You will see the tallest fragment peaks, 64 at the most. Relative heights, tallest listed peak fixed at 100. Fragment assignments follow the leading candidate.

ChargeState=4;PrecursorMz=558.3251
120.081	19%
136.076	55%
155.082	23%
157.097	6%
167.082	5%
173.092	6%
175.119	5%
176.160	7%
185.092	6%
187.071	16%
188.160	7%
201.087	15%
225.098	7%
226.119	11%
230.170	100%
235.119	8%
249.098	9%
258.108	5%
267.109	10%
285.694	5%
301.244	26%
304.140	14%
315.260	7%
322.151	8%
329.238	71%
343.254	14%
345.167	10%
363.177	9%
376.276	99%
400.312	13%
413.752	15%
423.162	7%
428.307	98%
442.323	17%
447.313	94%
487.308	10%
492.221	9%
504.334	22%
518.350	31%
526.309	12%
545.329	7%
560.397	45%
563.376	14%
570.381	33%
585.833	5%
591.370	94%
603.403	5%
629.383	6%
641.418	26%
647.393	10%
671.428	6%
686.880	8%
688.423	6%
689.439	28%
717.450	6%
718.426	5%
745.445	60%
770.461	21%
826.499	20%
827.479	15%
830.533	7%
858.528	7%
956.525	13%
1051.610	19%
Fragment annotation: 376.28 y1 +K[TMT6plex], 447.31 y2 +A, 560.40 y3 +L, 689.44 y4 +E, 826.50 y5 +H, 413.75 y5^2+, 1051.61 y7 +PQ, 526.31 y7^2+, 686.88 y10^2+ +PSH, 329.24 b1 +[TMT6plex]-V, 428.31 b2 +V, 591.37 b3 +Y, 688.42 b4 +P, 745.45 b5 +G, 858.53 b6 +L, 671.43 y4-18, 585.83 y8-18^2+, 301.24 a1, 400.31 a2, 563.38 a3, 717.45 a5, 830.53 a6, 155.08 int(PG), 157.10 int(PS-28), 167.08 int(PS-18), 185.09 int(PS), 225.10 int(SH), 226.12 int(PQ), 235.12 int(HP), 249.10 int(HE-18), 267.11 int(HE), 304.14 int(PSH-18), 322.15 int(PSH), 363.18 int(HPQ), 492.22 int(PQHE), 136.08 immonium Y, 230.17 intact tag
Candidate: [TMT6plex]-VVYPGLPSHPQHELAK[TMT6plex] [99%]
PTMs: a TMT 6/10/11-plex tag on the N-terminus and a TMT 6/10/11-plex tag on K16
Chemical formula: C98[13C]8H166N24[15N]2O26
Theoretical neutral mass: 2229.2676 Da
Mass error: +1.7 ppm
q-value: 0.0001
Protein match: Cystathionine gamma-lyase (Cth, Q8VCN5)
Order taken from the database: P7-H9, P10-Q11

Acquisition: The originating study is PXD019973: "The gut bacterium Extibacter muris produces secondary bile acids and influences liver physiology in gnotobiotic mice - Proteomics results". The specimen is from Mus musculus. Sample details: material: liver. Enzymatic digestion was performed using trypsin. Instrument = Q Exactive HF.